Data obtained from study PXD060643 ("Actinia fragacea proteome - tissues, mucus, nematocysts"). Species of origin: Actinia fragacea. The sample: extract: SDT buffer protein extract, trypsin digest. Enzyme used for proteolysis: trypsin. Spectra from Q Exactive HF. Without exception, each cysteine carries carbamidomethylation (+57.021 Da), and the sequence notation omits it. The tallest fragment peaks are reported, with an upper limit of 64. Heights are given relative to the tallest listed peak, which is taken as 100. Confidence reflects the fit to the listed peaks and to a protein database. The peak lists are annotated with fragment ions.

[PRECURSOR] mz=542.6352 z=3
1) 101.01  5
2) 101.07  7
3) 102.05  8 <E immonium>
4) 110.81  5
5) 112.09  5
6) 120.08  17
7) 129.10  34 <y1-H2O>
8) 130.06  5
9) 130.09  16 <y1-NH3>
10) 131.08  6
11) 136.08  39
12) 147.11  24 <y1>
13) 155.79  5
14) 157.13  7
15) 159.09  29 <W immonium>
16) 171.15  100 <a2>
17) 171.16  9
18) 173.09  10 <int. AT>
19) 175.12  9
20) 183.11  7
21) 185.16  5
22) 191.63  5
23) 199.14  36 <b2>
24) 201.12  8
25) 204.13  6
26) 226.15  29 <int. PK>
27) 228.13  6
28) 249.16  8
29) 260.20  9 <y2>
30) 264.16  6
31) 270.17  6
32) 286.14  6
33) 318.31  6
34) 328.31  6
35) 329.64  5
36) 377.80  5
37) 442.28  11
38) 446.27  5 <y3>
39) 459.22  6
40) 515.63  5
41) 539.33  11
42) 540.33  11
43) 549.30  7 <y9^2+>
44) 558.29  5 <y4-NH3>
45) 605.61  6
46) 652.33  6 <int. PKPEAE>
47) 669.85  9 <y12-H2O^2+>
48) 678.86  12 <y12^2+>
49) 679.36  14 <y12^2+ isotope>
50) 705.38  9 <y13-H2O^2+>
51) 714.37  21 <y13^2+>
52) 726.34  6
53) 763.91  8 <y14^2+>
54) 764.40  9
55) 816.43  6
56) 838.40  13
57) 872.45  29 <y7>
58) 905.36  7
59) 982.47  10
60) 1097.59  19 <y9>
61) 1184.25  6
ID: VVATGTPKPEAEWLK
Estimated confidence: 0.99
Also possible: none
PTMs: none
Calculated monoisotopic mass: 1624.8825 Da
Precursor error: +0.8 ppm
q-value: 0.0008
Precursor neutral mass: 1624.884 Da
Order not shown by the fragments: T4-T6, P7-K8, P9-E12